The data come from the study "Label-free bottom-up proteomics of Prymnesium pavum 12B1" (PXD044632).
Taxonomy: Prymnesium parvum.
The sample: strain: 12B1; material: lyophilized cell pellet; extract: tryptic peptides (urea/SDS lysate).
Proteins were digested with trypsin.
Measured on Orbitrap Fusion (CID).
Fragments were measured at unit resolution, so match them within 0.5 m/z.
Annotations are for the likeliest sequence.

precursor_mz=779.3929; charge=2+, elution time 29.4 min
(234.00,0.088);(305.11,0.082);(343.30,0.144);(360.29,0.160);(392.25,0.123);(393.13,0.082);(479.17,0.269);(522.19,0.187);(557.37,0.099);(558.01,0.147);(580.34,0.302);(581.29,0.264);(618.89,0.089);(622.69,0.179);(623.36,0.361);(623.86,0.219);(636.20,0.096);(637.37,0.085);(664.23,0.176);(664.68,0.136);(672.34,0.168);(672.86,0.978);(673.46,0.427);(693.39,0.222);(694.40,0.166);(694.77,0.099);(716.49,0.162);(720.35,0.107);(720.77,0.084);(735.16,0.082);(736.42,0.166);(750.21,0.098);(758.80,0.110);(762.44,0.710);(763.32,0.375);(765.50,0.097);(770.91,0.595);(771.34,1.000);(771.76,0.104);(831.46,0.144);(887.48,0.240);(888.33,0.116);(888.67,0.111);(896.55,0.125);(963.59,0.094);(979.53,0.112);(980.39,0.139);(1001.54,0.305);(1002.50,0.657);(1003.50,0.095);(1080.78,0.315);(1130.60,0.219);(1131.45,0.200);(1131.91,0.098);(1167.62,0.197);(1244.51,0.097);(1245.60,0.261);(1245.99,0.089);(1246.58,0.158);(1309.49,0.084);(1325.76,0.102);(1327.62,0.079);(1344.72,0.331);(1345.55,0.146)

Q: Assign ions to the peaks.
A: 305.11 (y3), 392.25 (y4), 479.17 (y5), 557.37 (b5), 580.34 (y6), 672.34 (y13^2+), 693.39 (y7), 771.34 (precursor-NH3^2+), 887.48 (y9), 888.33 (y9 M+1), 1001.54 (y10), 1130.60 (y11), 1244.51 (y12)

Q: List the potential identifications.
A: TIVNENGHLTSSASK
Posterior probability: 0.99

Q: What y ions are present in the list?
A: y3, y4, y5, y6, y7, y9, y10, y11, y12 and y13.

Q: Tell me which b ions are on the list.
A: b5.

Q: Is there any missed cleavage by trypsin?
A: No, none.